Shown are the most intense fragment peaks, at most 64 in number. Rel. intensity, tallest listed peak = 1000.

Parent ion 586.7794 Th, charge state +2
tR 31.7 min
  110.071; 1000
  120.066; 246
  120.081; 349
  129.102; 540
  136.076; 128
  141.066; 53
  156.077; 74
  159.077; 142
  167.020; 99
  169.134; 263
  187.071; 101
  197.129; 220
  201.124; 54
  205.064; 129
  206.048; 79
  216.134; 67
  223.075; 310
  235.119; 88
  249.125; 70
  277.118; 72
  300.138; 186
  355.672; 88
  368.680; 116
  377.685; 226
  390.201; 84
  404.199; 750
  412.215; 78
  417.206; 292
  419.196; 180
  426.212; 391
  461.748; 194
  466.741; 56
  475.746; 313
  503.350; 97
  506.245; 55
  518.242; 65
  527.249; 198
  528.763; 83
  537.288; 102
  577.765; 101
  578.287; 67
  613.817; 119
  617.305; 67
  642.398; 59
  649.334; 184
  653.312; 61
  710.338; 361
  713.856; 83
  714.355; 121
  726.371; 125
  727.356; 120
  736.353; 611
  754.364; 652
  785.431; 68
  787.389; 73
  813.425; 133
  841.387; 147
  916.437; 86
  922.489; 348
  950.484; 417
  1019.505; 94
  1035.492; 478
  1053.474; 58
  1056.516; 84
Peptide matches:
  HPRDFTPVCT (prob. 0.99)
Modifications: none
Elemental formula: C51H77N15O15S
Calculated mass: 1171.5444 Da
Intensity explained: 61%
Bonds covered: 8 of 9
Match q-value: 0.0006
Protein's organism: Homo sapiens
Neutral mass: 1171.544 Da
Stretches of unproven order: R3-D4
Identified fragments: 110.07 H immonium, 754.36 b6, 736.35 b6-H2O, 1035.49 y9, 950.48 b8, 426.21 b7(2+), 120.08 F immonium, 922.49 a8, 475.75 b8(2+), 223.08 y2, 417.21 b7-H2O(2+), 169.13 int. PV-CO, 120.07 y1, 377.69 b6(2+), 197.13 int. PV, 527.25 b9(2+), 300.14 int. PVC, 419.20 y4, 205.06 y2-H2O, 726.37 a6, 714.36 int. PRDFTP, 368.68 b6-H2O(2+), 235.12 b2, 249.13 int. FT, 617.31 int. PRDFT, 653.31 b5, 466.74 b8-H2O(2+), 506.25 b4

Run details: Species in the dataset: Escherichia coli and Homo sapiens. Prep note: protease digestion skipped. Spectra from Orbitrap Exploris 480, fragmentation method HCD.